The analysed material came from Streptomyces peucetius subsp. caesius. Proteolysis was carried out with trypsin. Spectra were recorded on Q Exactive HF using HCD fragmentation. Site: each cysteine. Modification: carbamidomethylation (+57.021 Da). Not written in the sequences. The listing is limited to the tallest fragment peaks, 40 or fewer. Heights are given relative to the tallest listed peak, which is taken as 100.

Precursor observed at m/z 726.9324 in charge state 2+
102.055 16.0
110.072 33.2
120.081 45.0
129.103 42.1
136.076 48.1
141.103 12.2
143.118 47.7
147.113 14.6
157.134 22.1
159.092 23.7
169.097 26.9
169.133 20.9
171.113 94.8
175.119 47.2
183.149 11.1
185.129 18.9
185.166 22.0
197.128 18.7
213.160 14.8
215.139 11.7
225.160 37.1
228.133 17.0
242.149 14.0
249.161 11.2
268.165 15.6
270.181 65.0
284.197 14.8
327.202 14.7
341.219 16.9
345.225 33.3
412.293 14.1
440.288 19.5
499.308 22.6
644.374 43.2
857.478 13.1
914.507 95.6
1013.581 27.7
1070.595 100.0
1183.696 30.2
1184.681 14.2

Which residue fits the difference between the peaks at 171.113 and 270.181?
Peak-to-peak difference 99.068; matches valine (V), residue mass 99.068.

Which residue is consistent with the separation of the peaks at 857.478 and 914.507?
Peak-to-peak difference 57.029; matches glycine (G), residue mass 57.021.

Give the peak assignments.
175.119  y1
345.225  y3
644.374  y6
857.478  y8
914.507  y9
1013.581  y10
1070.595  y11
1183.696  y12
171.113  b2
270.181  b3
440.288  b5
143.118  a2
412.293  a5
157.134  int(AL-28)
185.129  int(AL)
185.166  int(VL-28)
213.160  int(VL)
284.197  int(AVL)
327.202  int(LGVG)
341.219  int(AVLG)

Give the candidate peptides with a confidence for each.
VAVLGVGNVALDVAR
Match confidence: 99%

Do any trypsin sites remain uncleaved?
It has none.